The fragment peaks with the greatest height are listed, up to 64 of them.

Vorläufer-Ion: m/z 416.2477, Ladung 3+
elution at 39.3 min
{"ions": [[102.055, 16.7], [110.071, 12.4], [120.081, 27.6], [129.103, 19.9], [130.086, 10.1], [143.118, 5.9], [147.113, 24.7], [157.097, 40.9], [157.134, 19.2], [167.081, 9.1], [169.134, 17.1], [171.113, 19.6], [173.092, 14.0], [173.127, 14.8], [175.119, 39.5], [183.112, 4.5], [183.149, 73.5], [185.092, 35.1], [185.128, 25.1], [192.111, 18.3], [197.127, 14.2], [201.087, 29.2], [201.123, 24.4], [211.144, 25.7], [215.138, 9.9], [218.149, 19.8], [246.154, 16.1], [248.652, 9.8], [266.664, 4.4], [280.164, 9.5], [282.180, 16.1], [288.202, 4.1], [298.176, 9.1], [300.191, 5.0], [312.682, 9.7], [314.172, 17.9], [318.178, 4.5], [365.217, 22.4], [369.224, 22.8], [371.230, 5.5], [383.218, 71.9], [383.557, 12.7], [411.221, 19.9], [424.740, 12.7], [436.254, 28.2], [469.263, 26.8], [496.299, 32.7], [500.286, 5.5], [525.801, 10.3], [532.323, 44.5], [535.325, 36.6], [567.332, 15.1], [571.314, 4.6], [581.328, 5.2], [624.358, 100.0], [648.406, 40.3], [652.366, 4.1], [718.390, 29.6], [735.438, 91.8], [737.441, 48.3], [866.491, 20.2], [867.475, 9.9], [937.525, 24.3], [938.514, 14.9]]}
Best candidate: VPLAELGALHAR
Chance of being right: 99%
Modified residues: none | Theoretical neutral mass: 1245.7194 Da | Precursor error: +1.5 ppm | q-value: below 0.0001
What each peak is: 175.119: y1; 246.154: y2; 383.218: y3; 192.111: y3²⁺; 496.299: y4; 248.652: y4²⁺; 567.332: y5; 624.358: y6; 312.682: y6²⁺; 737.441: y7; 369.224: y7²⁺; 866.491: y8; 937.525: y9; 469.263: y9²⁺; 525.801: y10²⁺; 197.127: b2; 424.740: y8-H2O²⁺; 169.134: a2; 282.180: int PLA; 314.172: int LAE; 411.221: int PLAE; 581.328: int PLAELG; 102.055: Imm-E; 110.071: Imm-H

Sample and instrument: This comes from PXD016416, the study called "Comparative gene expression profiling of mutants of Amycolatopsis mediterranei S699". The sample was obtained from Amycolatopsis mediterranei S699. Conditions of this sample: material: cells. Cleaved with trypsin. MS instrument: Q Exactive.